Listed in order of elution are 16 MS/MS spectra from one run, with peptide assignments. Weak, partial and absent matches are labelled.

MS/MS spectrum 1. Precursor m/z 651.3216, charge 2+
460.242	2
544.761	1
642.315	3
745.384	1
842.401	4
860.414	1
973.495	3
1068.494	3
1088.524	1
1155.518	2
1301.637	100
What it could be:
1) GGVDLDREPESK | 99%
Theoretical neutral mass: 1300.6259 Da; Mass error: +2.1 ppm; Measured neutral mass: 1300.629 Da
Assigned peaks:
y4+: 460.242
y9++: 544.761
prec-H2O++: 642.315
y6+: 745.384
b8+: 842.401
y7+: 860.414
y8+: 973.495
b10+: 1068.494
y9+: 1088.524
b11+: 1155.518
prec+: 1301.637

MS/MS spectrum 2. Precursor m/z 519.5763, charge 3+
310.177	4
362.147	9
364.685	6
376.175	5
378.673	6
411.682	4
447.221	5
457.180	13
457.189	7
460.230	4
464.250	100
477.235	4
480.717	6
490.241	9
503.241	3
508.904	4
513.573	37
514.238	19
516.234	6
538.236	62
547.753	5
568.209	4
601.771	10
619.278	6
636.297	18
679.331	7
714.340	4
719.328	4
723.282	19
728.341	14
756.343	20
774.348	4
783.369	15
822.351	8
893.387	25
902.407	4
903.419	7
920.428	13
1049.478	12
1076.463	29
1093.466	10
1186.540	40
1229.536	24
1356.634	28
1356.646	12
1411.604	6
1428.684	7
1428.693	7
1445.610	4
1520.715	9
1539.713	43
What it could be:
1) EAAVHEHFGDPGYK | 99%
Theoretical neutral mass: 1555.7056 Da; Mass error: +1.0 ppm; Measured neutral mass: 1555.707 Da
Assigned peaks:
y2+: 310.177
b7-H2O++: 378.673
y4-NH3+: 447.221
internal HFGD: 457.180
y4+: 464.250
b9-H2O++: 480.717
b5-H2O+: 490.241
internal VHEH: 503.241
prec-H2O+++: 513.573
y9-H2O++: 516.234
b10-H2O++: 538.236
b6-H2O+: 619.278
y6+: 636.297
y13++: 714.340
b7-H2O+: 756.343
b7+: 774.348
y7+: 783.369
y8-H2O+: 902.407
b8-H2O+: 903.419
y8+: 920.428
y9+: 1049.478
b10+: 1093.466
y10+: 1186.540
b12-H2O+: 1229.536
y12+: 1356.634

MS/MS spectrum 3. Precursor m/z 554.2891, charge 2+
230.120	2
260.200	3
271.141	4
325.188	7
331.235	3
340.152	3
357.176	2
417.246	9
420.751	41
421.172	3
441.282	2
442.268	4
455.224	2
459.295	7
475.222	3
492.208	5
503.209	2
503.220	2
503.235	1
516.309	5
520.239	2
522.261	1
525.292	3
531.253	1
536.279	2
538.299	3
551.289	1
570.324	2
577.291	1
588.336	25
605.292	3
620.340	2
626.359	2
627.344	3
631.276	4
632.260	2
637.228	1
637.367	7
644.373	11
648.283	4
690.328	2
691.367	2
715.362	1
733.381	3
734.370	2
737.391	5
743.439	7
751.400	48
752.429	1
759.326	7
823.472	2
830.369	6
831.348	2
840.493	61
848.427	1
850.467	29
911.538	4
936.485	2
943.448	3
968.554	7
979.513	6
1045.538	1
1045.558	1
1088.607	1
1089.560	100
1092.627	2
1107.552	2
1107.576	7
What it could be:
1) QEVYEQALK | 99%
Theoretical neutral mass: 1106.5608 Da; Mass error: +2.6 ppm; Measured neutral mass: 1106.564 Da
Assigned peaks:
y2+: 260.200
y3+: 331.235
b3-NH3+: 340.152
b3+: 357.176
internal YEQ: 421.172
y4-H2O+: 441.282
y4-NH3+: 442.268
y4+: 459.295
internal YEQA: 492.208
b4-NH3+: 503.209
b4+: 520.239
y5-H2O+: 570.324
y5+: 588.336
b5-H2O+: 631.276
b5-NH3+: 632.260
y6-NH3+: 734.370
y6+: 751.400
b6-H2O+: 759.326
b7-H2O+: 830.369
b7-NH3+: 831.348
y7+: 850.467
b8-H2O+: 943.448
y8+: 979.513
prec+: 1107.576

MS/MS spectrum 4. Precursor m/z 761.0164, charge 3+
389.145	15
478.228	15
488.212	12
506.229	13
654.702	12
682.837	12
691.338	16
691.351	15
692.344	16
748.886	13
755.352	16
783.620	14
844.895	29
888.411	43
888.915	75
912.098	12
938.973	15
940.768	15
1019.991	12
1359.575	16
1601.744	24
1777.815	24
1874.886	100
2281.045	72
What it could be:
1) ADGYVSSGYYGSGVTKGEVDNR | 60%
2) other | 40%
Measured neutral mass: 2280.027 Da
Assigned peaks:
b4-H2O+: 389.145
a5+: 478.228
b5-H2O+: 488.212
b5+: 506.229
y13++: 691.338
y16++: 844.895
y17++: 888.411
y17++ isotope: 888.915
y15+: 1601.744
y18+: 1874.886
prec+: 2281.045

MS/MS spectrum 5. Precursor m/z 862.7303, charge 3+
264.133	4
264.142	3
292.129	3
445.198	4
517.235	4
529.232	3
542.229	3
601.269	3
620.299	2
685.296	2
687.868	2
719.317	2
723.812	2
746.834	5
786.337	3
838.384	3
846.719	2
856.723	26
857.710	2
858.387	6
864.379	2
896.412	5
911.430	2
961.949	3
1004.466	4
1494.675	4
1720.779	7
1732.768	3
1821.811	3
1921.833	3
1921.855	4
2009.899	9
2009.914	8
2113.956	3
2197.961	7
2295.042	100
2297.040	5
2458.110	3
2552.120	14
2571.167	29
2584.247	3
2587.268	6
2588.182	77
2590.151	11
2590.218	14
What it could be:
1) QYPSTSTTVEGHTDSVGTDAYNQK | 90%
Theoretical neutral mass: 2585.1518 Da; Mass error: +6.7 ppm; Measured neutral mass: 2585.169 Da
Assigned peaks:
a2+: 264.133
b2+: 292.129
y14++: 746.834
prec-H2O+++: 856.723
y8+: 896.412
y17++: 911.430
y18++: 961.949
y16+: 1720.779
y17+: 1821.811
y19+: 2009.899
b21+: 2197.961
y22+: 2295.042
y23+: 2458.110

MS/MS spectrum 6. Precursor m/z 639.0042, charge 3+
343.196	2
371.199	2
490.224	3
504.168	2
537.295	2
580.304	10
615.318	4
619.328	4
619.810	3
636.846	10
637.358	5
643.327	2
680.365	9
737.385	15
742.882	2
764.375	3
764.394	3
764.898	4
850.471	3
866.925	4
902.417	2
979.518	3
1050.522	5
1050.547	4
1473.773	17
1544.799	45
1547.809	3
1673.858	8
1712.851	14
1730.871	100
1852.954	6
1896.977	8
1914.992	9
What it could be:
1) ALGEANSLSITAETRPER | 90%
Theoretical neutral mass: 1913.9807 Da; Mass error: +5.3 ppm; Measured neutral mass: 1913.991 Da
Assigned peaks:
a4+: 343.196
b4+: 371.199
y10++: 580.304
y17+++: 615.318
y11++: 636.846
y12++: 680.365
y13++: 737.385
y14-NH3++: 764.394
y14-NH3++ isotope: 764.898
y13+: 1473.773
y14+: 1544.799
y15+: 1673.858
y16-H2O+: 1712.851
y16+: 1730.871
prec+: 1914.992

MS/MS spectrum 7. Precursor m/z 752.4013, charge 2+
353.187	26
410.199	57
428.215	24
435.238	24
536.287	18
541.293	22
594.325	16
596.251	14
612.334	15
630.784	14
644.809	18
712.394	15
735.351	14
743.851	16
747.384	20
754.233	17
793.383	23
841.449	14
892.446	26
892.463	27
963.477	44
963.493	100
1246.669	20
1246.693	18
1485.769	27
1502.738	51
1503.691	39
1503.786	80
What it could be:
1) EQLGIAVEQTPYR | 99%
Theoretical neutral mass: 1502.7729 Da; Mass error: +10.1 ppm; Measured neutral mass: 1502.788 Da
Assigned peaks:
b3-H2O+: 353.187
b4-H2O+: 410.199
b4+: 428.215
y3+: 435.238
y4+: 536.287
b5+: 541.293
b6-H2O+: 594.325
b6+: 612.334
y6+: 793.383
y7+: 892.446
y8+: 963.493
y11+: 1246.669
prec+: 1503.786

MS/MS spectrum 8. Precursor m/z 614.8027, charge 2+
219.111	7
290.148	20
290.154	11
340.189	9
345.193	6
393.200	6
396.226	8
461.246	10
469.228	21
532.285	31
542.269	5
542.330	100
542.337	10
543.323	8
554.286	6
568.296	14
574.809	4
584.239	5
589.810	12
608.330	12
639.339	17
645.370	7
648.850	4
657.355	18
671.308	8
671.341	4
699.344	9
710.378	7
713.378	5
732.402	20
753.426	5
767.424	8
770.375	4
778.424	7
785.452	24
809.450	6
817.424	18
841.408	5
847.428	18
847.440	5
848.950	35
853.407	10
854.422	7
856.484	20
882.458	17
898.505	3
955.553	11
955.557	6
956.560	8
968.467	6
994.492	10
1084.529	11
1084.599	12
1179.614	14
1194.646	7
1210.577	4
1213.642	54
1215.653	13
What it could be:
1) FSFDSLATGQR | 90%
Theoretical neutral mass: 1227.5884 Da; Mass error: +2.0 ppm; Measured neutral mass: 1227.591 Da
Assigned peaks:
y4+: 461.246
y5+: 532.285
b5+: 584.239
y6+: 645.370
y7+: 732.402
y8+: 847.428
y9+: 994.492
Probably co-isolated: FAAMPIEEVAKDPQAVK (3+), giving b2+ 219.111, b3+ 290.148, y5+ 542.330, y6+ 657.355, y7+ 785.452, y9+ 955.557, y10+ 1084.599, y11+ 1213.642

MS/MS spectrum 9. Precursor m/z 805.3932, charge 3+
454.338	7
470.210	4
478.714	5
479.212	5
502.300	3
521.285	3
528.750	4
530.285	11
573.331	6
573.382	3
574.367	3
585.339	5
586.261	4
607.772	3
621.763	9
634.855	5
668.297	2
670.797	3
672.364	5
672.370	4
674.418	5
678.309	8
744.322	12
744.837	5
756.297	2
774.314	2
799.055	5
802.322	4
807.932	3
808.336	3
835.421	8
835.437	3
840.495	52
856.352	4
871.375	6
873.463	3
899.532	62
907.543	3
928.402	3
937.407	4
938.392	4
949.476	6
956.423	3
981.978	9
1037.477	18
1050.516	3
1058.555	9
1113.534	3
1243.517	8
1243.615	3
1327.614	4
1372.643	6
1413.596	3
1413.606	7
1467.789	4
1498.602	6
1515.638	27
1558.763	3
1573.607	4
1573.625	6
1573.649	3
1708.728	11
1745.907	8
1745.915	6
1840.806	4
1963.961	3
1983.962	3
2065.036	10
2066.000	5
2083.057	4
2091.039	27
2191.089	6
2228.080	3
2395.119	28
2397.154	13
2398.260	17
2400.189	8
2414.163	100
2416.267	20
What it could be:
1) WYDEAHPSAGQLC[Carbamidomethyl]PQTTALLR | 90%
Theoretical neutral mass: 2413.1485 Da; Mass error: +3.8 ppm; Measured neutral mass: 2413.158 Da
Assigned peaks:
y9-H2O++: 521.285
y9++: 530.285
y5+: 573.382
b11++: 621.763
y6+: 674.418
b12++: 678.309
b6+: 802.322
y8+: 899.532
b13-NH3+: 1498.602
b13+: 1515.638
y19+: 2065.036
y20+: 2228.080
prec+: 2414.163

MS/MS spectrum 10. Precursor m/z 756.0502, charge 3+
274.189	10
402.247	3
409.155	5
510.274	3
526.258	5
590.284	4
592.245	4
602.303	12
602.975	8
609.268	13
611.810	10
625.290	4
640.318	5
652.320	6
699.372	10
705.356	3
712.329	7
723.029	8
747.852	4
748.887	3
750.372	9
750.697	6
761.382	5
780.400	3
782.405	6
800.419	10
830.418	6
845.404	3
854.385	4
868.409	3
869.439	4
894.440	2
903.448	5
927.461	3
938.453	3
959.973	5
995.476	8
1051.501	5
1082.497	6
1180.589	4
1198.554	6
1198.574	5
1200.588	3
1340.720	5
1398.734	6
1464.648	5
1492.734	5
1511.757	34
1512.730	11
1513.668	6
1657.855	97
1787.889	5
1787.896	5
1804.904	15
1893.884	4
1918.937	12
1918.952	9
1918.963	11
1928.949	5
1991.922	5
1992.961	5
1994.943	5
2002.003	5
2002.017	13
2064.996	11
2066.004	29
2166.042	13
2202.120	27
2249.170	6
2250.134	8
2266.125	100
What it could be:
1) VTFNM[Oxidation]PYGPEVIREDLDVR | 90%
Theoretical neutral mass: 2265.1100 Da; Mass error: +8.3 ppm; Measured neutral mass: 2265.129 Da
Assigned peaks:
y2+: 274.189
internal FNM[Oxidation]: 409.155
b5-NH3+: 592.245
b5+: 609.268
y16+++: 640.318
y12++: 699.372
prec-NH3+++: 750.372
y15-NH3++: 894.440
y16++: 959.973
y11+: 1340.720
y14+: 1657.855
y15-NH3+: 1787.889
y15+: 1804.904
y16+: 1918.937
b17-CH4SO+: 1928.949
b17+: 1992.961
y17-CH4SO+: 2002.003
y17+: 2066.004
prec+: 2266.125
Probably co-isolated: AAEPQQSPIEFPTP (2+), giving y5+ 590.284, b7+ 712.329, y7+ 800.419, b10+ 1051.501, b11+ 1198.574

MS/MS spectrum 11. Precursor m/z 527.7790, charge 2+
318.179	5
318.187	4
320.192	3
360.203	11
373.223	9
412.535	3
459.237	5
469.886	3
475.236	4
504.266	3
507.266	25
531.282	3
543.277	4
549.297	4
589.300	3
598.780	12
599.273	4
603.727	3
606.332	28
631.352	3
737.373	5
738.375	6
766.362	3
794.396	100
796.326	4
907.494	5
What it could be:
1) FLGMVFGGAR | 99%
Theoretical neutral mass: 1053.5430 Da; Mass error: +0.5 ppm; Measured neutral mass: 1053.543 Da
Assigned peaks:
b3+: 318.179
y4+: 360.203
y5+: 507.266
y6-NH3+: 589.300
y6+: 606.332
y7+: 737.373
y8+: 794.396
y9+: 907.494

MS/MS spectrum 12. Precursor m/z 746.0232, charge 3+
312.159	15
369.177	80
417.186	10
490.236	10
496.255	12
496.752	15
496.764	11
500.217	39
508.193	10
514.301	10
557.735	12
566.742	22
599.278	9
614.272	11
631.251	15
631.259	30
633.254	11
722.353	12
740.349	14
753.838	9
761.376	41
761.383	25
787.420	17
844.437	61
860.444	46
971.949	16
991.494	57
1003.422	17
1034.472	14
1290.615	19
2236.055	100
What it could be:
1) AVDMAHDYQTLFGGLAHDFK | 90%
Theoretical neutral mass: 2235.0419 Da; Mass error: +2.6 ppm; Measured neutral mass: 2235.048 Da
Assigned peaks:
b4+: 417.186
y9++: 496.255
y9++ isotope: 496.752
b10-H2O++: 557.735
b10++: 566.742
b11-H2O++: 614.272
prec-NH3+++: 740.349
b14++: 753.838
y7+: 787.420
y8+: 844.437
b18++: 971.949
y9+: 991.494
prec+: 2236.055

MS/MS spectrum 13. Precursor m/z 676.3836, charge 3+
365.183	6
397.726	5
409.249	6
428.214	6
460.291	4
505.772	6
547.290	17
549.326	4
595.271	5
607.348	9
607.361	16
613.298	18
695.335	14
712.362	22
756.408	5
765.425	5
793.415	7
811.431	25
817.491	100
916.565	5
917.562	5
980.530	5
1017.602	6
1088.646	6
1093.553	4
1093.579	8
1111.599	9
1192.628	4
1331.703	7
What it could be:
1) QAEVGQVVQATVPIFTLAR | 99%
Theoretical neutral mass: 2026.1211 Da; Mass error: +3.9 ppm; Measured neutral mass: 2026.129 Da
Assigned peaks:
y7++: 409.249
b4+: 428.214
y4+: 460.291
y5+: 607.361
b6+: 613.298
b7-NH3+: 695.335
b7+: 712.362
b8-H2O+: 793.415
b8+: 811.431
y7+: 817.491
y8+: 916.565
y8+ isotope: 917.562
y9+: 1017.602
y10+: 1088.646
b11-H2O+: 1093.553
b12-H2O+: 1192.628

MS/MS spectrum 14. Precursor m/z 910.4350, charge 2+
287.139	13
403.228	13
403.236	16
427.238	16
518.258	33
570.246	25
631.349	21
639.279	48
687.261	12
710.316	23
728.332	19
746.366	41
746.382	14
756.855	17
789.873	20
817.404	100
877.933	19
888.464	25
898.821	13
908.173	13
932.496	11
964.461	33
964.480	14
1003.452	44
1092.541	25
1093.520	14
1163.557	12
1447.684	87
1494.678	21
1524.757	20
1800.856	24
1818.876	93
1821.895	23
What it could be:
1) [Gln->pyro-Glu]-QPVFDSAQFADLDLDR | 99%
Theoretical neutral mass: 1818.8424 Da; Mass error: +7.1 ppm; Measured neutral mass: 1818.855 Da
Assigned peaks:
y3+: 403.228
y4+: 518.258
b5+: 570.246
y5+: 631.349
b6-H2O+: 639.279
b7-H2O+: 710.316
b7+: 728.332
y6+: 746.366
y13++: 756.855
y7+: 817.404
y8+: 964.480
b9+: 1003.452
y9+: 1092.541
y10+: 1163.557
y13-H2O+: 1494.678

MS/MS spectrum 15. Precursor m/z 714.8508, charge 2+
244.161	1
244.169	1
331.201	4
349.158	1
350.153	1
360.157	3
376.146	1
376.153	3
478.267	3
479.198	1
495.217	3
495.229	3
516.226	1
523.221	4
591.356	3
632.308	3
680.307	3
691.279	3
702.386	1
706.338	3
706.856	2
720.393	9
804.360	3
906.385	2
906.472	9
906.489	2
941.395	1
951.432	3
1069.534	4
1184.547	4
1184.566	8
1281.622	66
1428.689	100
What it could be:
1) FPDYWELFSPK | 99%
Theoretical neutral mass: 1427.6762 Da; Mass error: +7.6 ppm; Measured neutral mass: 1427.687 Da
Assigned peaks:
y2+: 244.169
y3+: 331.201
internal YW: 350.153
b3+: 360.157
internal PDY: 376.153
y4+: 478.267
a4+: 495.229
b4+: 523.221
y5+: 591.356
y10-H2O++: 632.308
b5-H2O+: 691.279
y6-H2O+: 702.386
prec-NH3++: 706.338
y6+: 720.393
internal PDYWEL: 804.360
y7+: 906.472
b7+: 951.432
y8+: 1069.534
y9+: 1184.566
y10+: 1281.622
prec+: 1428.689

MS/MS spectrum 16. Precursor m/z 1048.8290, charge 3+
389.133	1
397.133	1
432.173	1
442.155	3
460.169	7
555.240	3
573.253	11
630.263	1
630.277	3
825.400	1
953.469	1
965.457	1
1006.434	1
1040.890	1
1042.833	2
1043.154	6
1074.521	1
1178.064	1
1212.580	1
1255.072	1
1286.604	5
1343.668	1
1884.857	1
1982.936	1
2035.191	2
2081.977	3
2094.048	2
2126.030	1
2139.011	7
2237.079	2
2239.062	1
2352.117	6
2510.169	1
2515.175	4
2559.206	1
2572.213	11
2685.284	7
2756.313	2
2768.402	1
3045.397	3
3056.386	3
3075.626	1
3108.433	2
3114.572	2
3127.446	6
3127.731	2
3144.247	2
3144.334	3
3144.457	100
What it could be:
1) GDDTAIGYNVGVMVDLTDDTTWGLTYHSK | 90%
Theoretical neutral mass: 3143.4394 Da; Mass error: +8.2 ppm; Measured neutral mass: 3143.465 Da
Assigned peaks:
b4+: 389.133
a5+: 432.173
b5-H2O+: 442.155
b5+: 460.169
b6-H2O+: 555.240
b6+: 573.253
b7+: 630.277
b10+: 1006.434
prec-H2O+++: 1042.833
prec-NH3+++: 1043.154
y9-H2O+: 1074.521
y23++: 1286.604
y17+: 1982.936
y18+: 2081.977
y19+: 2139.011
y21+: 2352.117
b24+: 2510.169
y22+: 2515.175
y23+: 2572.213
y24+: 2685.284
y25+: 2756.313
prec+: 3144.457

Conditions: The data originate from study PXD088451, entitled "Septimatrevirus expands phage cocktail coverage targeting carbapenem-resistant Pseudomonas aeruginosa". Protease for the digest: trypsin. Instrument | timsTOF HT.